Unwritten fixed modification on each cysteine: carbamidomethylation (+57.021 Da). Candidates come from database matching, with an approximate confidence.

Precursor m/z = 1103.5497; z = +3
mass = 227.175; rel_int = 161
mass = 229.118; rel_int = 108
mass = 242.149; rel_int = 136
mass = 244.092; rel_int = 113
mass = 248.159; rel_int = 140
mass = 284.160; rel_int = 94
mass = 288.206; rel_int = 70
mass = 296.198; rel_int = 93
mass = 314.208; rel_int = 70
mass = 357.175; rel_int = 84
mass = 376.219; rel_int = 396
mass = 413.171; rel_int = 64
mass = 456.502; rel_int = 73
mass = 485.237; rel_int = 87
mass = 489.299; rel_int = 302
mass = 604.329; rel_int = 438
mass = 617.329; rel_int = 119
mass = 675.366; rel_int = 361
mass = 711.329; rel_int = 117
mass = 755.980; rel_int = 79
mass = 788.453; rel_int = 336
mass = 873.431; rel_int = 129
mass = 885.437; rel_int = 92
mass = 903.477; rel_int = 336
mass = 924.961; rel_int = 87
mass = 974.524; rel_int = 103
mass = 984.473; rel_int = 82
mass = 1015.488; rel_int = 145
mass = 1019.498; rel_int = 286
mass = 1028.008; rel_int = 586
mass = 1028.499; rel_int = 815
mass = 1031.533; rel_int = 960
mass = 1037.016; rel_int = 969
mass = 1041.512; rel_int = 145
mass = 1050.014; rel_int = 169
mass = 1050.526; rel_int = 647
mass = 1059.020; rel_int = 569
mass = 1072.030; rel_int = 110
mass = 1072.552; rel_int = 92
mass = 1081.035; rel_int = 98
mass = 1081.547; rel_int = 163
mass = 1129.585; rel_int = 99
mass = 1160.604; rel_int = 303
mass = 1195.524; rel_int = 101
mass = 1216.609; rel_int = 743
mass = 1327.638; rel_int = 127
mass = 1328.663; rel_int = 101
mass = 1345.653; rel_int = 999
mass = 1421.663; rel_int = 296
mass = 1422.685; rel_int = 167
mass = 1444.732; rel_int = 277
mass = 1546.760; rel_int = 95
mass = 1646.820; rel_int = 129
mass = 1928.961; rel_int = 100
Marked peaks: {"y2+": 248.159, "y4+": 376.219, "y5+": 489.299, "y6+": 604.329, "y7+": 675.366, "y8+": 788.453, "y9+": 903.477, "y10+": 974.524, "y11+": 1031.533, "y13+": 1216.609, "y14+": 1345.653, "y15+": 1444.732, "y17+": 1646.820, "b2+": 227.175, "b3+": 314.208, "b13+": 1421.663, "y14-H2O+": 1327.638, "y26-H2O++": 1328.663, "b3-H2O+": 296.198, "b6-H2O+": 617.329, "LN[Deamidated] internal": 229.118, "LQ internal": 242.149, "NE internal": 244.092, "LNE internal": 357.175, "NELQ internal": 485.237}
Likeliest peptide: ILSFSSLN[Deamidated]DSLNELQTTVEGQGADLADLGATK (low); or ILSFSSLNDSLN[Deamidated]ELQTTVEGQGADLADLGATK (low)
The peaks do not settle the modification site.

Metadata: The biological source of the sample is Homo sapiens. Sample details: material: lung tissue; clinical group: adjacent non-malignant lung tissue; method: nanoLC-MS/MS, Q Exactive Plus, data-dependent, label-free. How were the ions fragmented? By HCD.